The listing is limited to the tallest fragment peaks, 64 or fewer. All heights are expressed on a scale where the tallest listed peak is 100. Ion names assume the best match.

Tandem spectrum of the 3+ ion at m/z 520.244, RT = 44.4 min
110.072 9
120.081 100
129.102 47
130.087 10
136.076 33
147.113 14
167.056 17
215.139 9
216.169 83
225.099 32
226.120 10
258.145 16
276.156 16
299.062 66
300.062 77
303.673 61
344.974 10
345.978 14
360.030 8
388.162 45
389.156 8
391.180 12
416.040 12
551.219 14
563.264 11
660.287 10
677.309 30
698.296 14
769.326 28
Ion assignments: imm(F) at 120.081; y1-H2O at 129.102; b3 at 388.162; imm(Y) at 136.076; b2 at 225.099; y6 at 677.309; b6 at 769.326; y2 at 276.156; y2-H2O at 258.145; b5 at 698.296; y1 at 147.113; b4 at 551.219; y3 at 391.180; y5 at 563.264; y6-NH3 at 660.287; y1-NH3 at 130.087; imm(H) at 110.072
Proposed peptide: SHYYFAINTADEK, 0.99
PTMs: none; Formula: C71H99N17O23; Matched intensity: 54%; Bond coverage: 10 of 12; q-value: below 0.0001; Protein match: Homoserine dehydrogenase (IGS65_003390, A0AAX1K4B2); Location: 348-360; Observed mass: 1557.710 Da; Stretches of unproven order: S1-H2, T9-A10

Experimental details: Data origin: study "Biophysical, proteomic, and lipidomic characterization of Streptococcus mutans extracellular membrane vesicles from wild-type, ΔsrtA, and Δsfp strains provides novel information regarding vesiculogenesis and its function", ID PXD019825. The sample is from Streptococcus mutans serotype C. Experimental condition: material: cytoplasmic membrane; medium: Terleckyj defined medium; genotype: wild type. Protein digestion was performed with trypsin. Spectra were acquired on Q Exactive HF.